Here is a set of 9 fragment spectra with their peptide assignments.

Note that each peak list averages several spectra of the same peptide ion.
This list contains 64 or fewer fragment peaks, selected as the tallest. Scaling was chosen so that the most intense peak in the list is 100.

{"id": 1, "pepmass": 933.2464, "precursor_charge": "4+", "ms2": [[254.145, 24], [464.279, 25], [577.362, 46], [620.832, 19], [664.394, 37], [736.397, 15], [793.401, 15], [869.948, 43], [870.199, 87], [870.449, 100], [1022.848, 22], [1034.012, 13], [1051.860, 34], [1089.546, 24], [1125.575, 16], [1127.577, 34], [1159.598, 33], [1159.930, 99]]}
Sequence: PGVPLISPPPHHDIYSIEDLAQLIYDLHQINPK - 90%
Modified residues: none | Elemental formula: C173H265N43O49 | Bonds covered: 8 of 32
Fragment annotation: y6 = 736.397, y9 = 1127.577, y10^2 = 620.832, y26^3 = 1022.848, y27^3 = 1051.860, y30^3 = 1159.598, y30^4 = 869.948, b3 = 254.145, b5 = 464.279, b6 = 577.362, b7 = 664.394, b20^2 = 1089.546, y30^4 M+1 = 870.199, y30^4 M+2 = 870.449, y30^3 M+1 = 1159.930

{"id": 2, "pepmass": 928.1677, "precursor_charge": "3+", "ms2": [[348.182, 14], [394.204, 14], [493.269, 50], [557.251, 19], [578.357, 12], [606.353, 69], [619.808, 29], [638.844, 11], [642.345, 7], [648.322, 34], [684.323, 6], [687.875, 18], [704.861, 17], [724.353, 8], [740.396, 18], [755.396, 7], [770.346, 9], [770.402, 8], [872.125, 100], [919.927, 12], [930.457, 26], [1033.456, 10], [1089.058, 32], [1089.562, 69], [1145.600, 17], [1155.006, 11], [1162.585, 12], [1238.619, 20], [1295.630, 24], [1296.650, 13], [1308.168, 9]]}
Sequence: PAPGAVLPVSASDLVLGPSQWSNHVVGK - 90%
Modified residues: none | Elemental formula: C126H200N34O37 | Bonds covered: 9 of 27
Fragment annotation: y7 = 740.396, y11 = 1238.619, y11^2 = 619.808, y12 = 1295.630, y12^2 = 648.322, y13^2 = 704.861, y21^2 = 1089.058, y22^2 = 1145.600, y26^3 = 872.125, b5 = 394.204, b6 = 493.269, b7 = 606.353, b13 = 1162.585, a7 = 578.357, internal PVSASD = 557.251, y21^2 M+1 = 1089.562, y12 M+1 = 1296.650

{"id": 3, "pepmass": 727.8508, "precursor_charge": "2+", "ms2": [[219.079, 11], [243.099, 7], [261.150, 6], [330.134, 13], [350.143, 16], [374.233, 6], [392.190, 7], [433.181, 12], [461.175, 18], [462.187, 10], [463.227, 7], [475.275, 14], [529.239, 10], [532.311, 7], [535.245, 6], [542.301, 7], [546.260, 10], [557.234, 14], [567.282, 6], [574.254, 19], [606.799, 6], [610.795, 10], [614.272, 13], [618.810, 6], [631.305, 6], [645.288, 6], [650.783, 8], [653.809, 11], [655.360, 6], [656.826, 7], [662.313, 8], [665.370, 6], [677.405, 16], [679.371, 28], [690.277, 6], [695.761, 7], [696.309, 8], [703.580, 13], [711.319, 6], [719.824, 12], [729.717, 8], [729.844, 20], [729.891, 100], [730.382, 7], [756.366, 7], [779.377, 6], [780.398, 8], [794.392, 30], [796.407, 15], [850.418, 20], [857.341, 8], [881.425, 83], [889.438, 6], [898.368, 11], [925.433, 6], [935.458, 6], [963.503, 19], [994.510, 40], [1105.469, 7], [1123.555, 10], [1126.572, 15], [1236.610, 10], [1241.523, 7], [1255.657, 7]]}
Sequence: MSNQLSDFGTLNK - 99%
Modified residues: none | Elemental formula: C61H99N17O22S | Bonds covered: 10 of 12
Fragment annotation: y2 = 261.150, y3 = 374.233, y4 = 475.275, y5 = 532.311, y6 = 679.371, y7 = 794.392, y8 = 881.425, y9 = 994.510, y11 = 1236.610, y11^2 = 618.810, y12^2 = 662.313, b2 = 219.079, b4 = 461.175, b5 = 574.254, y12-NH3^2 = 653.809, b5-NH3 = 557.234, a4 = 433.181, a5 = 546.260, internal SNQ = 330.134

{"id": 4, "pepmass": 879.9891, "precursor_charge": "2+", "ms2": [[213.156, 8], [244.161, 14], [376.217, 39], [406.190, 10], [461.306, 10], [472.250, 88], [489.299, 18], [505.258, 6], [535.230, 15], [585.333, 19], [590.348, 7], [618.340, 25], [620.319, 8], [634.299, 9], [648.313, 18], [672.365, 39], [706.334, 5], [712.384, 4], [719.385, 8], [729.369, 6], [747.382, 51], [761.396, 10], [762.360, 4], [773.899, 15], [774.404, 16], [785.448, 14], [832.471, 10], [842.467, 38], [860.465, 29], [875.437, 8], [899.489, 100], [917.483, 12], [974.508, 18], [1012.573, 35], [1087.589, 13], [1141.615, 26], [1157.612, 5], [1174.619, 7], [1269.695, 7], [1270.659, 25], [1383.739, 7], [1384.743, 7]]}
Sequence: LVYLEELGGISIPMPK - 99%
Modified residues: none | Elemental formula: C82H135N17O23S | Bonds covered: 13 of 15
Fragment annotation: y2 = 244.161, y4 = 472.250, y5 = 585.333, y6 = 672.365, y7 = 785.448, y8 = 842.467, y9 = 899.489, y10 = 1012.573, y11 = 1141.615, y12 = 1270.659, y13 = 1383.739, y14^2 = 773.899, b2 = 213.156, b3 = 376.217, b4 = 489.299, b5 = 618.340, b6 = 747.382, b7 = 860.465, b8 = 917.483, b9 = 974.508, b10 = 1087.589, b11 = 1174.619, b13 = 1384.743, b6-H2O = 729.369, b12-H2O = 1269.695, a4 = 461.306, a5 = 590.348, a6 = 719.385, a7 = 832.471, internal YLE = 406.190, internal VYLE = 505.258, internal YLEE = 535.230, y14^2 M+1 = 774.404

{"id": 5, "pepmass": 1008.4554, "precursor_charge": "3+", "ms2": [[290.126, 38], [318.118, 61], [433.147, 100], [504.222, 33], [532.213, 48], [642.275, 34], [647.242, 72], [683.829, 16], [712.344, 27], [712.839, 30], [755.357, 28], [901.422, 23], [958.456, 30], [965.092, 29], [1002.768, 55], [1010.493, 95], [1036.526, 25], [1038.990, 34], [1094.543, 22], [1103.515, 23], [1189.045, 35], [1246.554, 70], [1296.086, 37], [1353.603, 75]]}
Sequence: MWDVDGNEYIDYVGSWGPAIIGHADDK - 90%
Modified residues: none | Elemental formula: C136H191N33O44S | Bonds covered: 11 of 26
Fragment annotation: y6 = 642.275, y7 = 755.357, y10 = 1036.526, y13^2 = 683.829, y14^2 = 712.344, y19^2 = 1038.990, y20^2 = 1103.515, y22^2 = 1189.045, y23^2 = 1246.554, y24^2 = 1296.086, y25^2 = 1353.603, b2 = 318.118, b3 = 433.147, b4 = 532.213, b5 = 647.242, a2 = 290.126, a4 = 504.222, precursor-NH3^3 = 1002.768, y14^2 M+1 = 712.839

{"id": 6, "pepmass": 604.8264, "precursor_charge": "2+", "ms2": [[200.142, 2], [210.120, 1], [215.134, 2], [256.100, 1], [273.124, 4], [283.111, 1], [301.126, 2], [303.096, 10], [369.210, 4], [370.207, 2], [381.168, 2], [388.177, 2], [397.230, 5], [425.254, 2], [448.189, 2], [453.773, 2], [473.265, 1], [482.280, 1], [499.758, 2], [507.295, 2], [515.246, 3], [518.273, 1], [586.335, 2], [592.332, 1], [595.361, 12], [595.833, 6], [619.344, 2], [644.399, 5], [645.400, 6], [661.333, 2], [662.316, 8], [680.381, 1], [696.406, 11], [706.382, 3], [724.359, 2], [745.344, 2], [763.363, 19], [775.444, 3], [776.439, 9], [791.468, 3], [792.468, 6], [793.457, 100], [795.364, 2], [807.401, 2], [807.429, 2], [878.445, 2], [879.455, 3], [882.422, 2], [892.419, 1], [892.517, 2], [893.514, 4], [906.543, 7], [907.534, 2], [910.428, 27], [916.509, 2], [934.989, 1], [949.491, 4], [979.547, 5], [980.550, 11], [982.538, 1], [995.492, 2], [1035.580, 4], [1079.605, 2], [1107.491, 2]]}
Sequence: [Acetyl]-MEIPTAVIHR - 99%
Modified residues: acetylation on the N-terminus | Elemental formula: C53H89N15O15S | Bonds covered: 6 of 9
Fragment annotation: y3 = 425.254, y5 = 595.361, y6 = 696.406, y7 = 793.457, y7^2 = 397.230, y8 = 906.543, y8^2 = 453.773, y9 = 1035.580, b2 = 303.096, y4-NH3 = 507.295, y7-H2O = 775.444, y7-NH3 = 776.439, b8-H2O = 879.455, a3 = 388.177, internal PTAV = 369.210, internal PTAVIH = 619.344, internal PTAV M+1 = 370.207, y8 M+1 = 907.534

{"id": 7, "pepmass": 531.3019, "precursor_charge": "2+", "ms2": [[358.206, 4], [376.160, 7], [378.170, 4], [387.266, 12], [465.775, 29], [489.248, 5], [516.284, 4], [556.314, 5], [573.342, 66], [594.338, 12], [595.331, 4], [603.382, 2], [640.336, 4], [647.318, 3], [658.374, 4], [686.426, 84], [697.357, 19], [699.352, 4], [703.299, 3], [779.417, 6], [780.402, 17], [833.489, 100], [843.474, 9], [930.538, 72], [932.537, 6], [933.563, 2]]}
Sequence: MPFLWVLR - 99%
Modified residues: none | Elemental formula: C53H80N12O9S | Bonds covered: 5 of 7
Fragment annotation: y3 = 387.266, y4 = 573.342, y5 = 686.426, y6 = 833.489, y7 = 930.538, y7^2 = 465.775, b3 = 376.160, b4 = 489.248, y4-NH3 = 556.314, internal PFL = 358.206

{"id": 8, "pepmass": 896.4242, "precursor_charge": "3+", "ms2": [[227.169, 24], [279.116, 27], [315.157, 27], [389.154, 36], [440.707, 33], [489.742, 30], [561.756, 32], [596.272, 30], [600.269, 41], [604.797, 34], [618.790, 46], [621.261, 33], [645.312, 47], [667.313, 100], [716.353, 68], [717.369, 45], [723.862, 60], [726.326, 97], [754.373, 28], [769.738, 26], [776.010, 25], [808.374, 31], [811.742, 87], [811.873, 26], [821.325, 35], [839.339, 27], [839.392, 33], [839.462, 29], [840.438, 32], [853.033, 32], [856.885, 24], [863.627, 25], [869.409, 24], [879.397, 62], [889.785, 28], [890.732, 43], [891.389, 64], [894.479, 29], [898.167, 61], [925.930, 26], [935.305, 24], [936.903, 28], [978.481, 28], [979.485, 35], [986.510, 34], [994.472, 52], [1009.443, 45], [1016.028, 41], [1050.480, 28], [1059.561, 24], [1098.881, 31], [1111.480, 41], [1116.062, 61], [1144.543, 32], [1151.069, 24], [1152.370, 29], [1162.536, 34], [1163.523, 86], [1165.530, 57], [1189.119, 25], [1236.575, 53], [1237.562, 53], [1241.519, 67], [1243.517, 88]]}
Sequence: LLEAAM[Oxidation]AYVSGNPIMTDDEFDQLK - 90%
Modified residues: oxidation on M6 | Elemental formula: C117H183N27O41S2 | Bonds covered: 9 of 23
Fragment annotation: y8 = 1009.443, y10 = 1241.519, y10^2 = 621.261, y12^2 = 726.326, y14^2 = 811.873, b2 = 227.169, b6 = 645.312, b7 = 716.353, b8 = 879.397, b9 = 978.481, b12 = 1236.575, precursor-NH3^3 = 890.732, b7 M+1 = 717.369, b12 M+1 = 1237.562

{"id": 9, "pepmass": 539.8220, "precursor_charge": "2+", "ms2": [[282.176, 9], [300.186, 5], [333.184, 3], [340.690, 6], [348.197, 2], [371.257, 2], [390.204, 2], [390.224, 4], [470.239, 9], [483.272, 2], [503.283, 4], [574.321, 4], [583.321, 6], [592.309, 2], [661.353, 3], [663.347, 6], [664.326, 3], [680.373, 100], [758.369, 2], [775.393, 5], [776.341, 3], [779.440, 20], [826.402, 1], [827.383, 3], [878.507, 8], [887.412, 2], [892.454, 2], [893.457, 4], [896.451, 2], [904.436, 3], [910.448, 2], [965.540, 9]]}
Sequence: LSVVPIHASR - 99%
Modified residues: none | Elemental formula: C48H83N15O13 | Bonds covered: 7 of 9
Fragment annotation: y3 = 333.184, y4 = 470.239, y5 = 583.321, y6 = 680.373, y6^2 = 340.690, y7 = 779.440, y7^2 = 390.224, y8 = 878.507, y9 = 965.540, y9^2 = 483.272, b3 = 300.186, y6-NH3 = 663.347, b3-H2O = 282.176, internal PIH = 348.197

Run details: The sample was obtained from Zea mays. Which fragmentation method? CID.